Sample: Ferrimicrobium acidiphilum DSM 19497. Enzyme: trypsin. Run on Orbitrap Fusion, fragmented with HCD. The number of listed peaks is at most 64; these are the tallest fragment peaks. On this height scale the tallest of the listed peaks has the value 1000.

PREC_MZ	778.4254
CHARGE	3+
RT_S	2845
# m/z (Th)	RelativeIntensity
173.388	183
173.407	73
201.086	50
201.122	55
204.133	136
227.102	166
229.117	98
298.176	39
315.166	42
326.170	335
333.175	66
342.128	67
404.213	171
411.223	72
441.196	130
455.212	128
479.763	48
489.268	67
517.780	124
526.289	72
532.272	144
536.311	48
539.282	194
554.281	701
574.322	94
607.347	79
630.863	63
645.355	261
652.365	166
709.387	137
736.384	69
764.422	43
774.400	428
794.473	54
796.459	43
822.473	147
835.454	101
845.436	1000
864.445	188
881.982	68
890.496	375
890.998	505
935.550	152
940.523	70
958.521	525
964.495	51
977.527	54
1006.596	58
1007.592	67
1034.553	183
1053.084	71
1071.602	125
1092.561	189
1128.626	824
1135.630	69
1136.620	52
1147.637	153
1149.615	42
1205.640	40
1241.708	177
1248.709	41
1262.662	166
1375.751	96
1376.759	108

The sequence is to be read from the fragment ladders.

Since the precursor at m/z 778.4254 has charge 3+, its neutral mass is 2332.254 Da.

y-ion ladder, read starting at the C-terminus, from H2O plus a proton (19.018):
y2 204.133: +185.115 = a gap that could be G + K
y3 333.175: +129.042 = E
y4 404.213: +71.038 = A
y5 532.272: +128.059 = Q
y6 645.355: +113.083 = L/I
y7 774.400: +129.045 = E
y8 845.436: +71.036 = A
y9 958.521: +113.085 = L/I
y10 1071.602: +113.081 = L/I
y11 1128.626: +57.024 = G
y12 1241.708: +113.082 = L/I
Remaining mass between the last y ion and MH+: 1091.55 = a gap of unknown composition

Starting from a proton (1.007), the b series reads from the N-terminus:
b2 229.117: +228.110 = a gap that could be D + L/I, or E + V, or M + P
b3 326.170: +97.053 = P
b4 455.212: +129.042 = E
b5 554.281: +99.069 = V
b7 764.422: +210.141 = a gap that could be L/I + P
b8 835.454: +71.032 = A
b9 964.495: +129.041 = E
b10 1092.561: +128.066 = Q
b11 1205.640: +113.079 = L/I
b12 1262.662: +57.022 = G
b13 1375.751: +113.089 = L/I

The steps fix [228.110 Da]PEV[210.141 Da]AEQLGLLAELQAE[185.115 Da], where a mass stands for residues that they leave open. Any L could be I.

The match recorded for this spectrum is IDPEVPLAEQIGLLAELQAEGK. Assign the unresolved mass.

Gap 228.110 -> ID (228.111)
Gap 210.141 -> PL (210.137)
Gap 185.115 -> GK (185.116)
Calculated mass 2332.253 Da; observed 2332.254 Da.

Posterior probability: 99%
Identified fragments: y2 at 204.133; y3 at 333.175; y4 at 404.213; y5 at 532.272; y6 at 645.355; y7 at 774.400; y8 at 845.436; y9 at 958.521; y9++ at 479.763; y10 at 1071.602; y11 at 1128.626; y12 at 1241.708; y17++ at 890.496; y20++ at 1053.084; b2 at 229.117; b3 at 326.170; b4 at 455.212; b5 at 554.281; b7 at 764.422; b8 at 835.454; b9 at 964.495; b10 at 1092.561; b11 at 1205.640; b12 at 1262.662; b13 at 1375.751; y3-H2O at 315.166; y17-NH3++ at 881.982; a2 at 201.122; a3 at 298.176; a5 at 526.289; int. AE at 201.086; int. PE at 227.102; int. DPE at 342.128; int. PLAE at 411.223; int. DPEV at 441.196; int. PEVPL at 536.311; int. PLAEQ at 539.282; int. PEVPLA at 607.347; int. PLAEQI at 652.365; y17++ isotope at 890.998; b13 isotope at 1376.759